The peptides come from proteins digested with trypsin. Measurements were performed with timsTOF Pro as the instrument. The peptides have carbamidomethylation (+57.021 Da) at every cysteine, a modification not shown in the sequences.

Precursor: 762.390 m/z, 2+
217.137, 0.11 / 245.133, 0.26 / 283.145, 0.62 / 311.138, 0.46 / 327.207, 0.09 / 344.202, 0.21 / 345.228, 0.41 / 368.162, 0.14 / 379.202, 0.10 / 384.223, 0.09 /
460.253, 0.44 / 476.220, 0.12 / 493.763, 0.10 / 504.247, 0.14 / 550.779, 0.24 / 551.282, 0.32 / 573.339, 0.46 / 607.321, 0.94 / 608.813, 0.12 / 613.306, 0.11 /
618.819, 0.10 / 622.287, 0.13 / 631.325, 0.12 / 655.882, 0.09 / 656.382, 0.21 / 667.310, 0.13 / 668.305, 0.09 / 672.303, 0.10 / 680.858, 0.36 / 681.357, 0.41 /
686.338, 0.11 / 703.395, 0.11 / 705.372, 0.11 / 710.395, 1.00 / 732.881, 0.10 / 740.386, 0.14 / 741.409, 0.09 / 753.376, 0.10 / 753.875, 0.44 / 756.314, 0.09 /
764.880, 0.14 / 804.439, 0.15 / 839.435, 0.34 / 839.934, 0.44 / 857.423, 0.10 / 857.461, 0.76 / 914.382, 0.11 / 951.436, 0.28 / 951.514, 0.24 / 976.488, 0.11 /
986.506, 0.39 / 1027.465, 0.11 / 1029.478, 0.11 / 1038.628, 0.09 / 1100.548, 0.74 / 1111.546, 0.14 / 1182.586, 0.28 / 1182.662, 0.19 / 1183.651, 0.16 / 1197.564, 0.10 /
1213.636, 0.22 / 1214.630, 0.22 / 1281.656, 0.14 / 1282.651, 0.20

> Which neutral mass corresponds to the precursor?
The expression (m/z − 1.00728) × 2 evaluates to 1522.765 Da.

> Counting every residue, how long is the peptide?
Number of residues: 12.

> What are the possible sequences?
YFINEFHIDGIR (0.99)

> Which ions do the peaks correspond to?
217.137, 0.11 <none> / 245.133, 0.26 <none> / 283.145, 0.62 <a2> / 311.138, 0.46 <b2> / 327.207, 0.09 <none> / 344.202, 0.21 <none> / 345.228, 0.41 <y3> / 368.162, 0.14 <none> / 379.202, 0.10 <none> / 384.223, 0.09 <none> /
460.253, 0.44 <y4> / 476.220, 0.12 <b7 2+> / 493.763, 0.10 <y8 2+> / 504.247, 0.14 <int. FINE> / 550.779, 0.24 <y9 2+> / 551.282, 0.32 <y9 2+ isotope> / 573.339, 0.46 <y5> / 607.321, 0.94 <y10 2+> / 608.813, 0.12 <none> / 613.306, 0.11 <none> /
618.819, 0.10 <none> / 622.287, 0.13 <none> / 631.325, 0.12 <none> / 655.882, 0.09 <none> / 656.382, 0.21 <none> / 667.310, 0.13 <b5> / 668.305, 0.09 <none> / 672.303, 0.10 <none> / 680.858, 0.36 <y11 2+> / 681.357, 0.41 <y11 2+ isotope> /
686.338, 0.11 <none> / 703.395, 0.11 <none> / 705.372, 0.11 <none> / 710.395, 1.00 <y6> / 732.881, 0.10 <none> / 740.386, 0.14 <none> / 741.409, 0.09 <none> / 753.376, 0.10 <parent-H2O 2+> / 753.875, 0.44 <parent-NH3 2+> / 756.314, 0.09 <none> /
764.880, 0.14 <none> / 804.439, 0.15 <none> / 839.435, 0.34 <none> / 839.934, 0.44 <none> / 857.423, 0.10 <none> / 857.461, 0.76 <y7> / 914.382, 0.11 <none> / 951.436, 0.28 <b7> / 951.514, 0.24 <none> / 976.488, 0.11 <none> /
986.506, 0.39 <y8> / 1027.465, 0.11 <none> / 1029.478, 0.11 <none> / 1038.628, 0.09 <none> / 1100.548, 0.74 <y9> / 1111.546, 0.14 <none> / 1182.586, 0.28 <none> / 1182.662, 0.19 <none> / 1183.651, 0.16 <none> / 1197.564, 0.10 <none> /
1213.636, 0.22 <y10> / 1214.630, 0.22 <y10 isotope> / 1281.656, 0.14 <none> / 1282.651, 0.20 <none>

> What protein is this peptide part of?
Glycosyl hydrolase family 13 catalytic domain-containing protein (EDS130_LOCUS10864, A0A814B4Z1, Adineta ricciae), residues 970 to 981 (shared; other genes: 10).

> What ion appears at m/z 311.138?
You are looking at b2 at m/z 311.138, which corresponds to the first 2 residues (YF), charge 1+.

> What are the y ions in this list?
y3, y4, y5, y6, y7, y8, y9, y10 and y11.

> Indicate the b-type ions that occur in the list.
b2, b5 and b7.